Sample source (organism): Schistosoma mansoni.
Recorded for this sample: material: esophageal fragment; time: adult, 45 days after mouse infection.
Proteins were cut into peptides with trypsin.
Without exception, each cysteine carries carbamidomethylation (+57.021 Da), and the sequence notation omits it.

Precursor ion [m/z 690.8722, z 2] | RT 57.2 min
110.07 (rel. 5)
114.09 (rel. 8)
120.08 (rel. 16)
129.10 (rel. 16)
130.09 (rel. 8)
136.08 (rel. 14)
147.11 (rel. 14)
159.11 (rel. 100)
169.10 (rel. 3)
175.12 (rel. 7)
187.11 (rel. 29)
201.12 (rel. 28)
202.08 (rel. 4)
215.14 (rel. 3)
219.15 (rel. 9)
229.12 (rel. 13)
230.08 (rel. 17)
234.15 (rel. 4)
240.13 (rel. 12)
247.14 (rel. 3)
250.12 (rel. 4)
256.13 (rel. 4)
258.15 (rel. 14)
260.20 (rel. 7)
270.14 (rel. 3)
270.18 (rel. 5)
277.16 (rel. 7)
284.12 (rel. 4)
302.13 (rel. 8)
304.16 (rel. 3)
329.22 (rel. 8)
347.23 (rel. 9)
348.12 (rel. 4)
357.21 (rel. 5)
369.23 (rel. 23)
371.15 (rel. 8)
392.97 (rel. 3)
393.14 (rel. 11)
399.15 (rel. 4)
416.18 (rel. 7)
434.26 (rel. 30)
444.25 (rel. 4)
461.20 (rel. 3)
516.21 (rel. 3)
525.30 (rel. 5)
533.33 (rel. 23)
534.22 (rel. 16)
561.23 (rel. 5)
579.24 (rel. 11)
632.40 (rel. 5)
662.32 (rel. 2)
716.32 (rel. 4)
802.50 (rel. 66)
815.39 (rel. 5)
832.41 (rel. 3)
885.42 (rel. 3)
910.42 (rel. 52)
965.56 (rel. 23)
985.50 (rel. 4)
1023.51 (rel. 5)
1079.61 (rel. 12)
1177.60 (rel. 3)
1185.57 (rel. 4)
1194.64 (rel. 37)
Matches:
1) SVDNYLGVVSSIK	99%
Calculated mass: 1379.7296 Da
Precursor mass error: +0.1 ppm
Share of listed intensity explained: 66%
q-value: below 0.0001
Protein: peptidylamidoglycolate lyase (C0L926)
Precursor neutral mass: 1379.730 Da
Peak identities:
ion	m/z
y1-H2O	129.10
y1-NH3	130.09
Imm-Y	136.08
y1	147.11
a2	159.11
b2-H2O	169.10
b2	187.11
internal SI	201.12
internal DN-CO	202.08
internal DN	230.08
y2	260.20
internal LGV	270.18
internal YL	277.16
b3-H2O	284.12
b3	302.13
y3-H2O	329.22
y3	347.23
internal DNY	393.14
b4-NH3	399.15
b4	416.18
y4	434.26
y5	533.33
b5-H2O	561.23
b5	579.24
y6	632.40
y8	802.50
y9	965.56
y10	1079.61
y11-NH3	1177.60
y11	1194.64
Probably mixed in: DLVESVNQAEGIVHDTESK, charge 3, m/z 690.67; its peaks: b2 229.12, y2 234.15, y6 716.32, y7 815.39, y9 985.50, y11 1185.57